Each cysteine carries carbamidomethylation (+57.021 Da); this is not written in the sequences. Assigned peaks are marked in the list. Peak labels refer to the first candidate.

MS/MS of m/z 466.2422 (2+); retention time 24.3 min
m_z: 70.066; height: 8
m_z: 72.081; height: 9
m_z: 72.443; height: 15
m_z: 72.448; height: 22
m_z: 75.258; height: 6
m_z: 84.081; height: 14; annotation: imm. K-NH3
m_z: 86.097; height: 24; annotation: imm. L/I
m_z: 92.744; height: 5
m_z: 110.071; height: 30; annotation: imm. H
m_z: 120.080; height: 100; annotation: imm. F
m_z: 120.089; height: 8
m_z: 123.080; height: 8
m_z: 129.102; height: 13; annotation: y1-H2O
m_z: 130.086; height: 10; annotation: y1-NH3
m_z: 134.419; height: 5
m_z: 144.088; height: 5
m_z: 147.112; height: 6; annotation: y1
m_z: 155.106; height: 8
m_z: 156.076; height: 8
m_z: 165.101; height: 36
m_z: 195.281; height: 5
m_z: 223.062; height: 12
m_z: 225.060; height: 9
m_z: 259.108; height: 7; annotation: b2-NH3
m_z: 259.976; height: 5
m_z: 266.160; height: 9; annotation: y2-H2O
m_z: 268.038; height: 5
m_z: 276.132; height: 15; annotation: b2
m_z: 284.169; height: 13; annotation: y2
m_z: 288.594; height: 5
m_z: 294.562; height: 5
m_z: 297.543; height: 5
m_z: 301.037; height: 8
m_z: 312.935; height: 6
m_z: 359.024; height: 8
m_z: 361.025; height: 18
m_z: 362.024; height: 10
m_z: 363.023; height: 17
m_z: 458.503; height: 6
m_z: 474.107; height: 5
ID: FQLQMHK, 90%
Mods: none | Source protein: 7-carboxy-7-deazaguanine synthase (queE, A0A0K2G6P4) | Protein positions: 196-202 | Taxon: Nitrospira moscoviensis

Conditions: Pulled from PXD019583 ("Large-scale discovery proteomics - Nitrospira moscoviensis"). Biological source: Nitrospira moscoviensis. Sample details: run type: fraction series; strain: M-1; genome: NZ_CP011801.1; material: cells; medium: NOB mineral salts medium with nitrite; setting: membrane bioreactor, steady state; extract: soluble protein fraction, high pH reversed-phase fractionated; fraction: high pH fraction 6. enzyme=trypsin. The data come from Q Exactive.